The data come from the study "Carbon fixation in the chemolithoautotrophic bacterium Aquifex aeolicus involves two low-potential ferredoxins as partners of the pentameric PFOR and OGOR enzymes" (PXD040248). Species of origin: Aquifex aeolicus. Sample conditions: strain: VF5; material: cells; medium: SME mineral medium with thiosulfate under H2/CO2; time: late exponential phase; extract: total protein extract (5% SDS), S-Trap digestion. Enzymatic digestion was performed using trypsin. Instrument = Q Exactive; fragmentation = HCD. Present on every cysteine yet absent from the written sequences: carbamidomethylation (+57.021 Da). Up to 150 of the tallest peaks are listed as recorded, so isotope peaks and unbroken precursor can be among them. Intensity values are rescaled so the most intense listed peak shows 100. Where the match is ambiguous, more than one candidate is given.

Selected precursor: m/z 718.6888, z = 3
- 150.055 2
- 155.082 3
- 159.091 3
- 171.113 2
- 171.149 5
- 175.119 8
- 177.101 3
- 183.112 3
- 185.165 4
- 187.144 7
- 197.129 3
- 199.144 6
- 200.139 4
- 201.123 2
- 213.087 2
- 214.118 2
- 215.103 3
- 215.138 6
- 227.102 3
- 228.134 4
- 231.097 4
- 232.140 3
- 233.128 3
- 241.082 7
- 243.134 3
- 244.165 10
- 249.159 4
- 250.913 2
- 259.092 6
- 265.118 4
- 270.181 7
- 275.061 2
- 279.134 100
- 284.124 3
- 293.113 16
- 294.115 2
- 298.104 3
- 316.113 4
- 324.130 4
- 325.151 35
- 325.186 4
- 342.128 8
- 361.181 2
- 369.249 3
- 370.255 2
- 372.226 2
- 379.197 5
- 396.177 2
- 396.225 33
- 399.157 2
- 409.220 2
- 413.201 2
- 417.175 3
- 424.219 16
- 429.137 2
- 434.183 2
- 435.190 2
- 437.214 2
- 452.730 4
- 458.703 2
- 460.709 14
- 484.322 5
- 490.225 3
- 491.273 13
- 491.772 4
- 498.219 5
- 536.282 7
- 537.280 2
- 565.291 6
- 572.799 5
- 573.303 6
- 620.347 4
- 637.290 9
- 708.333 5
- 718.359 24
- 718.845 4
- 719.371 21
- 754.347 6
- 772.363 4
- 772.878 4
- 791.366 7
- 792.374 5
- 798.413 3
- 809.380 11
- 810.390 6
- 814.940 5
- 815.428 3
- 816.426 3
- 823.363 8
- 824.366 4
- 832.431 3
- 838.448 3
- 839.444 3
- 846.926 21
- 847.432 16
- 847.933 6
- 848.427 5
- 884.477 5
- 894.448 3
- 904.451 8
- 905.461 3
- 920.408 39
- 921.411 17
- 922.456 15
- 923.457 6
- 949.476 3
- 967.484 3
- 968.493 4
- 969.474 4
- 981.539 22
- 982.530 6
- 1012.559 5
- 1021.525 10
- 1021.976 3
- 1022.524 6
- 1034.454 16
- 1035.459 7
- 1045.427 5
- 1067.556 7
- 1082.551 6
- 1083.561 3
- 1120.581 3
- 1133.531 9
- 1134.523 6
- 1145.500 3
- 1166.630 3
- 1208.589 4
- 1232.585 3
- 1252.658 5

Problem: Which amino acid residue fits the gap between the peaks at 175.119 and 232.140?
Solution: Between the peaks lies a gap of 57.021, matching glycine (G), for which the residue mass is 57.021.

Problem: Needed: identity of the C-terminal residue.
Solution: Arginine [R].

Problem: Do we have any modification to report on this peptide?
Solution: Modified: yes (deamidation on N7).

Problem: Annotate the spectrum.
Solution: 175.119 -> y1; 232.140 -> y2; 361.181 -> y3; 490.225 -> y4; 637.290 -> y5; 823.363 -> y7; 920.408 -> y8; 460.709 -> y8++; 1034.454 -> y9; 1133.531 -> y10; 1232.585 -> y11; 324.130 -> b3; 437.214 -> b4; 536.282 -> b5; 708.333 -> b7; 809.380 -> b8; 922.456 -> b9; 1021.525 -> b10; 1120.581 -> b11; 772.363 -> y14-H2O++; 791.366 -> b8-H2O; 904.451 -> b9-H2O; 452.730 -> b9-H2O++; 409.220 -> a4; 270.181 -> internal-LVG; 284.124 -> internal-PGE; 298.104 -> internal-EEG-H2O; 316.113 -> internal-EEG; 537.280 -> b5 isotope; 792.374 -> b8-H2O isotope; 810.390 -> b8 isotope; 824.366 -> y7 isotope; 905.461 -> b9-H2O isotope; 921.411 -> y8 isotope; 923.457 -> b9 isotope; 1022.524 -> b10 isotope; 1035.459 -> y9 isotope

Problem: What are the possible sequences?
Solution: GHELVGN(+0.98)TIVVNPGEFEEGR (very strong)